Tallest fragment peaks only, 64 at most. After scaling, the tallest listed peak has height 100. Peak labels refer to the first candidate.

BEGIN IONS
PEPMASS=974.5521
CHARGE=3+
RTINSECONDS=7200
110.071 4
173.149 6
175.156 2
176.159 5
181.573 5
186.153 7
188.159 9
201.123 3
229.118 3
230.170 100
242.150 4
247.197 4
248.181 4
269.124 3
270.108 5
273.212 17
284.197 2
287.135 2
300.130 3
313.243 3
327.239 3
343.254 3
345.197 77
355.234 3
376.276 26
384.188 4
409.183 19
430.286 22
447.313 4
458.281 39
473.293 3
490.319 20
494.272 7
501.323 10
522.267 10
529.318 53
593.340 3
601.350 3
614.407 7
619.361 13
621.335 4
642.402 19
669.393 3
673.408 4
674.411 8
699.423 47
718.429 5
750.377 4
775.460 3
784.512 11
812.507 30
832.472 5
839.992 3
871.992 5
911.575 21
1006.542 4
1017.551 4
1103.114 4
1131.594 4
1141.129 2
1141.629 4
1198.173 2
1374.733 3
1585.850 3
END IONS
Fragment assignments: 376.28 = y1 | 490.32 = y2 | 619.36 = y3 | 718.43 = y4 | 832.47 = y5 | 1017.55 = y7 | 1131.59 = y8 | 345.20 = b1 | 458.28 = b2 | 529.32 = b3 | 642.40 = b4 | 699.42 = b5 | 812.51 = b6 | 911.58 = b7 | 473.29 = y2-NH3 | 601.35 = y3-H2O | 1103.11 = y18-H2O^2 | 430.29 = a2 | 501.32 = a3 | 614.41 = a4 | 784.51 = a6 | 201.12 = int(VE-CO) | 229.12 = int(VE) | 242.15 = int(ALG) | 270.11 = int(PGD) | 284.20 = int(LGL) | 300.13 = int(NGQ) | 355.23 = int(LALG) | 230.17 = whole tag
Suggested sequence: [TMT6plex]-DLALGLVPGDRLVEINGQNVENK[TMT6plex]
How sure: 99%
PTMs: a TMT 6/10/11-plex tag on the N-terminus and a TMT 6/10/11-plex tag on K23; Molecular formula: C122[13C]8H219N33[15N]2O40; Precursor mass error: -1.5 ppm; Explained intensity: 76%; Backbone bonds with an ion: 14 of 22; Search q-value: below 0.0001; Source protein: Unconventional myosin-XVIIIa (Myo18a, Q9JMH9); Residues: 265-287; Protein's organism: Mus musculus; Measured neutral mass: 2920.634 Da; Residues the ladder does not order: P8-I15, G17-Q18

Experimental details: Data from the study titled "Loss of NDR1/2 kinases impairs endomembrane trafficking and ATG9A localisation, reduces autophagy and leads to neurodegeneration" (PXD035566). The biological material was derived from Mus musculus. Sample conditions: strain: C57BL/6J background; material: hippocampus; time: postnatal day 20; extract: total proteome (phospho-enrichment flow-through), high-pH reversed-phase fraction; tmt mix: 5 control and 5 Ndr1/2 double knockout hippocampi; fraction: high-pH fraction 4. enzyme=trypsin. Run on Orbitrap Eclipse, fragmented with HCD.